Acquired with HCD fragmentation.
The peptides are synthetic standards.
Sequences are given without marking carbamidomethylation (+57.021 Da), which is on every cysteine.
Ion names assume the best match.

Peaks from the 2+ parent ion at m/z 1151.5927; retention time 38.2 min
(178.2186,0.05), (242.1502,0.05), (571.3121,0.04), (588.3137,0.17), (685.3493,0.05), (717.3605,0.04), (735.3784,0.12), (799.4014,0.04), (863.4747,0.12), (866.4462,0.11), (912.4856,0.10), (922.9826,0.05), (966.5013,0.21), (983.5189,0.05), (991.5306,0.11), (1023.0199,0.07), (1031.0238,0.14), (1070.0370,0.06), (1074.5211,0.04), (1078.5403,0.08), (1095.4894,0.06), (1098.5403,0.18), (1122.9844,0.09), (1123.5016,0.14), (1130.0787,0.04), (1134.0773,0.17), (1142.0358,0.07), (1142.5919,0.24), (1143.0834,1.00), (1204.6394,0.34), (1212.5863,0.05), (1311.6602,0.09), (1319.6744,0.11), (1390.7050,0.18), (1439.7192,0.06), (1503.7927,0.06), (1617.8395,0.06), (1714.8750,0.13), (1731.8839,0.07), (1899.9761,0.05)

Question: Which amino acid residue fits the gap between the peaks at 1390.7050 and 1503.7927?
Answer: The step is 113.0877; leucine or isoleucine (L/I) has residue mass 113.0841 and matches it.

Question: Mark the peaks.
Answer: {"y5": 588.3137, "y6": 735.3784, "y7": 863.4747, "y8": 991.5306, "y10": 1204.6394, "y11": 1319.6744, "y12": 1390.7050, "y13": 1503.7927, "y14": 1617.8395, "y15": 1731.8839, "y15^2": 866.4462, "y16^2": 922.9826, "y17^2": 966.5013, "y18^2": 1031.0238, "b2": 242.1502, "b5": 571.3121, "b6": 685.3493, "b7": 799.4014, "b8": 912.4856, "b9": 983.5189, "b10": 1098.5403, "b11": 1212.5863, "b12": 1311.6602, "b13": 1439.7192, "b15": 1714.8750, "b17": 1899.9761, "b19^2": 1078.5403, "b19-17^2": 1070.0370, "precursor-18^2": 1142.5919, "precursor-17^2": 1143.0834}

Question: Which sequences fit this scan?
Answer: LQESINNLADNVQKFGQQQK
Conf.: very high, 99%
Other possibilities: none

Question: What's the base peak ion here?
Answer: Assignment for m/z 1143.0834: precursor-17^2, i.e. the whole peptide after loss of ammonia.

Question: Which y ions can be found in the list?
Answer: y5, y6, y7, y8, y10, y11, y12, y13, y14, y15, y16, y17 and y18.